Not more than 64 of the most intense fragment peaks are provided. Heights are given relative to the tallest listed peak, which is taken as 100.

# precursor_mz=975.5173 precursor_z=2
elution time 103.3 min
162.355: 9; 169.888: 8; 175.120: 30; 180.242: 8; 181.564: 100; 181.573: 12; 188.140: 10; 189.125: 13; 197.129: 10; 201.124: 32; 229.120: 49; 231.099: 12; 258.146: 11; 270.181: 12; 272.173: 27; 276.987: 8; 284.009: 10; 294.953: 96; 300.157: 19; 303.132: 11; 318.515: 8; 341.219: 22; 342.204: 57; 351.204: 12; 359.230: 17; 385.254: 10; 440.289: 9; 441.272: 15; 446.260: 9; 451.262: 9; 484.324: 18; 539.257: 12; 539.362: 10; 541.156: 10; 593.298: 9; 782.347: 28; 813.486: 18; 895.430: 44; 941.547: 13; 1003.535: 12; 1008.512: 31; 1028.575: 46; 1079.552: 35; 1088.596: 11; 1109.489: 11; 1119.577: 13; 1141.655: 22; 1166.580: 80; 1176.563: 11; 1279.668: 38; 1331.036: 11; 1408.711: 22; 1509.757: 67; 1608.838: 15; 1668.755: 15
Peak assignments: 175.120 [y1 +R], 539.257 [y4 +SYN], 782.347 [y6 +NE], 895.430 [y7 +I], 1008.512 [y8 +L], 1079.552 [y9 +A], 1166.580 [y10 +S], 1279.668 [y11 +I], 1408.711 [y12 +E], 1509.757 [y13 +T], 1608.838 [y14 +V], 229.120 [b2 +DL], 342.204 [b3 +L], 441.272 [b4 +V], 201.124 [a2], 231.099 [internal TE], 341.219 [internal LIN]
Matches:
#1 DLLVTEISALINESYNR - 99%
PTMs: none
Elemental formula: C85H140N22O30
Error: +4.9 ppm
Explained intensity: 47%
Cleavages seen: 12 of 16
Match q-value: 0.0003
Protein match: Serine/threonine-protein kinase TOR1 (TOR1, P35169)
Residues: 1517-1533
Neutral mass: 1949.020 Da
Probably mixed in: EGILM[Oxidation]AVDHLDDVDEILSQSLEVIPR, charge 3, m/z 974.84; its peaks: 272.173 [y2], 300.157 [b3], 385.254 [y3], 484.324 [y4], 813.486 [y7], 941.547 [y8], 1028.575 [y9], 1141.655 [y10], 1668.755 [b15]

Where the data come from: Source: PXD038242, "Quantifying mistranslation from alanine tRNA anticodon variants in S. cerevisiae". The material is from Saccharomyces cerevisiae. Proteins were digested with trypsin. Recorded with HCD fragmentation (instrument: Orbitrap Eclipse).